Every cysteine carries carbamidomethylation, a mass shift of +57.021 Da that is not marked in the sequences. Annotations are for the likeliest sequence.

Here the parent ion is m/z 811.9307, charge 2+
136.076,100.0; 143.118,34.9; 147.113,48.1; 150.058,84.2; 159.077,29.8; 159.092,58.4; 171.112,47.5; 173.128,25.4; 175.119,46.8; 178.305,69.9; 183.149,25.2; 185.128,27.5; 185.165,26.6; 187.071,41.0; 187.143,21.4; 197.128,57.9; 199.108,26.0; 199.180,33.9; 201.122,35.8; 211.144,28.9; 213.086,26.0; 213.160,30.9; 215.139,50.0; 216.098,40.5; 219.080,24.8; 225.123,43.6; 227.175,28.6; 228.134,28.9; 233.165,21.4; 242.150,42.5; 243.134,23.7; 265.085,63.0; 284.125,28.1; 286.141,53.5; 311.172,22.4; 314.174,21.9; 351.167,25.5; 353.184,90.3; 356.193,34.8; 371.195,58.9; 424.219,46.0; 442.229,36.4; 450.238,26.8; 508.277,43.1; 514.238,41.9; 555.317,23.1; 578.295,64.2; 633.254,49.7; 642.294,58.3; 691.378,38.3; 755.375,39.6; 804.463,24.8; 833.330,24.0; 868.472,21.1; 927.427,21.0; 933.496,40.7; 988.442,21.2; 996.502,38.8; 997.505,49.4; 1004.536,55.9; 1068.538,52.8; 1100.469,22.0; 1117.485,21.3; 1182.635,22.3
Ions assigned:
| m/z | ion |
|---|---|
| 136.076 | immonium Y |
| 353.184 | b3-H2O |
| 578.295 | y6-CH4SO |
| 371.195 | b3 |
| 642.294 | y6 |
| 1004.536 | y10-CH4SO |
| 1068.538 | y10 |
| 215.139 | a2 |
| 997.505 | y9 |
| 147.113 | y1 |
| 424.219 | b4-H2O |
| 225.123 | b2-H2O |
| 242.150 | int. LGA |
| 514.238 | y4 |
| 755.375 | y7 |
| 691.378 | y7-CH4SO |
| 442.229 | b4 |
| 450.238 | y4-CH4SO |
| 351.167 | y3 |
| 804.463 | y8-CH4SO |
| 243.134 | b2 |
| 555.317 | b5 |
| 868.472 | b8 |
Candidate: ELQALAELLGAYGM(ox)K
Reliability: high, 99%
Other candidates: -
PTMs: oxidation on M14 | Theoretical neutral mass: 1621.8385 Da | Precursor error: +5.1 ppm | Share of listed intensity explained: 42% | Measured neutral mass: 1621.847 Da | Peptide ends: one end was not made by the enzyme | Order taken from the database: E1-L2, E7-L8, G10-A11, G13-M14

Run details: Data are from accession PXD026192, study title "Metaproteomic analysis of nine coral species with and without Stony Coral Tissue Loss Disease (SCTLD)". Recorded for this sample: organism: Meandrina meandrites; material: coral nubbin (tissue with skeleton). The proteins underwent trypsin digestion. The mass spectrometer was Orbitrap Fusion Lumos.